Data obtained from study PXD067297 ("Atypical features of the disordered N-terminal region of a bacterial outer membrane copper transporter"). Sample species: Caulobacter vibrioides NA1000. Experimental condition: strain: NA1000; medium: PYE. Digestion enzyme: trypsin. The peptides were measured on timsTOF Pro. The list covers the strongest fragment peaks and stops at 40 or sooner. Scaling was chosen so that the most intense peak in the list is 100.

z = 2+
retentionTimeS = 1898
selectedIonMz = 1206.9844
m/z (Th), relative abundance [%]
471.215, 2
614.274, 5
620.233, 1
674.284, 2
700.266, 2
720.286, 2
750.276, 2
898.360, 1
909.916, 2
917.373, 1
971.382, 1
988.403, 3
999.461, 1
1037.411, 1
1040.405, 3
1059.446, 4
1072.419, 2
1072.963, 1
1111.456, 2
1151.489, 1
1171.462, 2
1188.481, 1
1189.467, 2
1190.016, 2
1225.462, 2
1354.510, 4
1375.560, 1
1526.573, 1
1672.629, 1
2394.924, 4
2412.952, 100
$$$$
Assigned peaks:
b7	614.274
y5	620.233
y19^2	971.382
b10	988.403
y9	1040.405
b11	1059.446
y23^2	1171.462
b12	1188.481
y12	1225.462
y13	1354.510
parent	2412.952
Leading candidate: AAEAEAAQDMAEGGAGSFEGDHYE - fairly high
Theoretical neutral mass: 2411.9448 Da
Precursor error: +3.9 ppm
Share of listed intensity explained: 79%
Protein match: Large ribosomal subunit protein bL9 (rplI, B8GVN4)
Residues: 170-193